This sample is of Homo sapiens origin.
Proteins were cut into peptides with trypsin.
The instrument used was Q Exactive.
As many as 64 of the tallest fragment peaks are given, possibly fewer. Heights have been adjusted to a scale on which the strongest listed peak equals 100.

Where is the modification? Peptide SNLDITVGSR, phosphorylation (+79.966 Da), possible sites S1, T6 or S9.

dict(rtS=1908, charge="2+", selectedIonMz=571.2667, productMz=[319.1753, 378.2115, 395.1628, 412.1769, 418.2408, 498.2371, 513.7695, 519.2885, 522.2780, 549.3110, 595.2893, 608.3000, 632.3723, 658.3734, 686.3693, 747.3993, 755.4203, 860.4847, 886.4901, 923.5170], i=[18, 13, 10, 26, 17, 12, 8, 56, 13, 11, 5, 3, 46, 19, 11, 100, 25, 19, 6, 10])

A fit to y(5) at 519.2885, y(6) at 632.3723 and y(7) at 747.3993 is obtained with S1 and not with T6. Putting the modification on S1 matches y(5) at 519.2885, y(6) at 632.3723 and y(7) at 747.3993; putting it on S9 does not. Site assignment: S1 (S(+79.97)NLDITVGSR).

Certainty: 99%
Assignments: [(319.1753, "y(3)"), (418.2408, "y(4)"), (519.2885, "y(5)"), (522.2780, "precursor-H3PO4^2+"), (632.3723, "y(6)"), (747.3993, "y(7)"), (860.4847, "y(8)")]